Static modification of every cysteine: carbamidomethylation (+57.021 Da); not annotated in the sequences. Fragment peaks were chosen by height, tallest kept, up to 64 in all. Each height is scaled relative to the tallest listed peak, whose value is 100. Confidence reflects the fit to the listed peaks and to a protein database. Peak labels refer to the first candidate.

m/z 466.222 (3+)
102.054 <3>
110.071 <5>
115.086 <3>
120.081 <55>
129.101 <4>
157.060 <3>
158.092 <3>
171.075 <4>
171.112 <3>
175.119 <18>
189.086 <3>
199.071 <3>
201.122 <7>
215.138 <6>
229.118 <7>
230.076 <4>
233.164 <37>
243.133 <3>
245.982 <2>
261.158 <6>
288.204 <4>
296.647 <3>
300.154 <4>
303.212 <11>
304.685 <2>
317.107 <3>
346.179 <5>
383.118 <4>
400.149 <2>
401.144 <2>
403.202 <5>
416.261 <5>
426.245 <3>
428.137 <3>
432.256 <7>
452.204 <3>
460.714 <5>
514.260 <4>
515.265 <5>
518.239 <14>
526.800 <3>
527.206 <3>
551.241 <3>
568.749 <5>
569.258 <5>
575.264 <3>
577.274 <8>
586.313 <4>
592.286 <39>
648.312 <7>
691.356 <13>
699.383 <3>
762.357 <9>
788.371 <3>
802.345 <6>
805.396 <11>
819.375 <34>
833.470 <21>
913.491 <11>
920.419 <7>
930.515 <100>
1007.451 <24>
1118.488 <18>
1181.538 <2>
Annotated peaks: 175.119 -> y1, 303.212 -> y2, 432.256 -> y3, 592.286 -> y4, 296.647 -> y4^2+, 691.356 -> y5, 346.179 -> y5^2+, 805.396 -> y6, 403.202 -> y6^2+, 920.419 -> y7, 460.714 -> y7^2+, 1007.451 -> y8, 568.749 -> y9^2+, 261.158 -> b2, 158.092 -> y1-NH3, 575.264 -> y4-NH3, 788.371 -> y6-NH3, 452.204 -> y7-NH3^2+, 1118.488 -> y9-H2O, 233.164 -> a2, 215.138 -> int. IE-CO, 230.076 -> int. DN, 243.133 -> int. IE, 317.107 -> int. SDN, 102.054 -> imm(E), 120.081 -> imm(F)
Candidates, best first: {"FIESDNVCEKR": "99%"}
Monoisotopic mass: 1395.6453 Da; Backbone bonds with an ion: 9 of 10

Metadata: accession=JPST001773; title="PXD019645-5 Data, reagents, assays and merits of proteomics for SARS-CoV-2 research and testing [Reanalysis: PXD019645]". The proteins underwent trypsin digestion. MS used: Orbitrap Fusion Lumos.